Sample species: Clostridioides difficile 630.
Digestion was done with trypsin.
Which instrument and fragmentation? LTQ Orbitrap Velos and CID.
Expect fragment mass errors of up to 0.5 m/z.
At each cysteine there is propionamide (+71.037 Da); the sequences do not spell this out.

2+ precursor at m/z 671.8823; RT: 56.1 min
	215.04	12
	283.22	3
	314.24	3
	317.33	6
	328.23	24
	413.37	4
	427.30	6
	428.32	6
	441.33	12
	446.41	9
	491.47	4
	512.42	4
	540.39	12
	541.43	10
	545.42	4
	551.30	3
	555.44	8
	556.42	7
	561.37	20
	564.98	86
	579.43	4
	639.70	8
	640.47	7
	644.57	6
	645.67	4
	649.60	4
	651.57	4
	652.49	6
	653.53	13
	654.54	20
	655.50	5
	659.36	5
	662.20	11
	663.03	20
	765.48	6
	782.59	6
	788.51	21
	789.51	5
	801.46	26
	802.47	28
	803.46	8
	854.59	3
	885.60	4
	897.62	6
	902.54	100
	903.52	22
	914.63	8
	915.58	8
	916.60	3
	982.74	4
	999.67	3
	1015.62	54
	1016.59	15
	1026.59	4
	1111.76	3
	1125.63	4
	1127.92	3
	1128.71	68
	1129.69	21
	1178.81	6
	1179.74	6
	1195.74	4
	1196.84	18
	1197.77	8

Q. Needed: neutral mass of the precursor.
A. 1341.750 Da = 2 × (m/z − 1.00728).

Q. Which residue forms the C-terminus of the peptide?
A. Lysine (K).

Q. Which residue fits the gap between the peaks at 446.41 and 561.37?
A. Observed 114.96, residue mass 115.03, matched to aspartate (D).

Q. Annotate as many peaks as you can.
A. y3 = 317.33 | y4 = 446.41 | y5 = 561.37 | y7 = 788.51 | y8 = 902.54 | y9 = 1015.62 | y10 = 1128.71 | y10++ = 564.98 | b3 = 328.23 | b4 = 441.33 | b5 = 555.44 | b7 = 782.59 | b8 = 897.62 | b9 = 1026.59 | b11 = 1196.84 | y8-NH3 = 885.60 | y10-NH3 = 1111.76 | b6-H2O = 651.57 | b6-NH3 = 652.49 | b7-NH3 = 765.48 | b11-H2O = 1178.81 | a4 = 413.37 | p-H2O++ = 663.03 | y7 M+1 = 789.51 | y8 M+1 = 903.52 | y9 M+1 = 1016.59 | y10 M+1 = 1129.69 | b11 M+1 = 1197.77

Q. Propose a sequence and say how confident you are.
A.
1) TILINNIDEGIK: almost certain

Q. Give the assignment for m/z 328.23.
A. m/z 328.23 is labelled b3, which refers to the first 3 residues (TIL), charge 1+.

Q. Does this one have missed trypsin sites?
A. The peptide contains none.

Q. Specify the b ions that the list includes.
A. b3, b4, b5, b7, b8, b9 and b11.

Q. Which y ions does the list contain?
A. y3, y4, y5, y7, y8, y9 and y10.